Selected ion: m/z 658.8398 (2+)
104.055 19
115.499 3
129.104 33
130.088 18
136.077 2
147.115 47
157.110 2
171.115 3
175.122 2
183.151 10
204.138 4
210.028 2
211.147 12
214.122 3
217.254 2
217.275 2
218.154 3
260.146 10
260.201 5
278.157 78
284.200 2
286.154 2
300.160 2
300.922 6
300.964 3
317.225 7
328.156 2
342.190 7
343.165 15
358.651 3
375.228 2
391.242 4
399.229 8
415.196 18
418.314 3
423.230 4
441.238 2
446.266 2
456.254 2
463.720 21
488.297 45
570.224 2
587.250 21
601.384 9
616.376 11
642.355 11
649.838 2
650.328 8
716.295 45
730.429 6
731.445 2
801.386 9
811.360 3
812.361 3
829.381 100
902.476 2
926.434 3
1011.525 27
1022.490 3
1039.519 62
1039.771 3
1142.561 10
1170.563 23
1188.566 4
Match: REEGDELPIMK (confident)
Mods: none; Calculated mass: 1315.6442 Da; Mass error: +15.8 ppm; Intensity explained: 84%; Protein match: Fe-S cluster assembly ATPase SufC (sufC, A0A291KH10); Species: Brochothrix thermosphacta; Precursor neutral mass: 1315.665 Da; Order not fixed by the main ion series: R1-E2
Peak annotations: 104.06 immonium M, 129.10 y1-H2O, 130.09 y1-NH3, 147.12 y1, 183.15 LP-CO internal, 211.15 LP internal, 260.15 y2-H2O, 278.16 y2, 286.15 b2, 342.19 PIM internal, 358.65 b6++, 391.24 y3, 415.20 b3, 423.23 y7++, 463.72 b8++, 488.30 y4, 570.22 b5-NH3, 587.25 b5, 601.38 y5, 649.84 p-H2O++, 650.33 p-NH3++, 716.30 b6, 730.43 y6, 801.39 a7, 812.36 b7-NH3, 829.38 b7, 902.48 y8, 926.43 b8, 1011.53 a9, 1022.49 b9-NH3, 1039.52 b9, 1142.56 y10-H2O, 1170.56 b10

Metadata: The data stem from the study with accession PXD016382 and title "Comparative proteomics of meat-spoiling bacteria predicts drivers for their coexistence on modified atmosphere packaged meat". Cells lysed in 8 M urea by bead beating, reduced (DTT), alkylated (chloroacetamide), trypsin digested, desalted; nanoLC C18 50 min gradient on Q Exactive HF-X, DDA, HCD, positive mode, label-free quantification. Conditions of this sample: material: bacterial cells; medium: meat simulation medium; time: exponential growth phase. The proteins were cleaved with trypsin. Instrument = Q Exactive HF-X; fragmentation = HCD.